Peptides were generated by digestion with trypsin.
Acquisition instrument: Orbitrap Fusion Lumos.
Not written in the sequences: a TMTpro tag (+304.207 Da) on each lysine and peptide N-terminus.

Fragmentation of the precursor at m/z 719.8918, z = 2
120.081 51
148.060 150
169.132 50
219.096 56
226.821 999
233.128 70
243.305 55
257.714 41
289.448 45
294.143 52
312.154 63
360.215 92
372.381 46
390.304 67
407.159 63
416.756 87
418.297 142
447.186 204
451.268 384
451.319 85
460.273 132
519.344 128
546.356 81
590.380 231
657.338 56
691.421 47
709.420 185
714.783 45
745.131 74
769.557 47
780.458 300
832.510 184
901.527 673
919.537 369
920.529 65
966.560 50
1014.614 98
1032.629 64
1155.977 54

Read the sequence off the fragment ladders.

Precursor m/z 719.8918, charge 2+, neutral mass 1437.769 Da.

Here is the y series, read from the C-terminus and starting from water plus a proton (19.018):
y1 148.060: +129.042 = E
y2 219.096: +71.036 = A
y4 407.159: +188.063 = a gap consistent with G + M, or S + T
Step from the last y ion to MH+: 1031.62 = a stretch of undetermined residues

b ladder, starting at 1.007 for a proton, read from the N-terminus:
b1 418.297: +417.290 = L/I with the terminal +304.21
b2 519.344: +101.047 = T
b3 590.380: +71.036 = A
b5 832.510: +242.130 = a gap consistent with E + L/I
b6 919.537: +87.027 = S
b7 1032.629: +113.092 = L/I

What the steps support is LTA[242.130]SL[188.063]AE; they leave the rest open. Each L may be isoleucine.

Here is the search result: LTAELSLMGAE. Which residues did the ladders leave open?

EL weighs 242.127, for the gap of 242.130.
MG weighs 188.062, for the gap of 188.063.
Calculated mass 1437.771 Da; observed 1437.769 Da.

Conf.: very high
Ions assigned:
901.527 b6-H2O
919.537 b6
590.380 b3
832.510 b5
148.060 y1
418.297 b1
519.344 b2
1014.614 b7-H2O
390.304 a1
1032.629 b7
407.159 y4
219.096 y2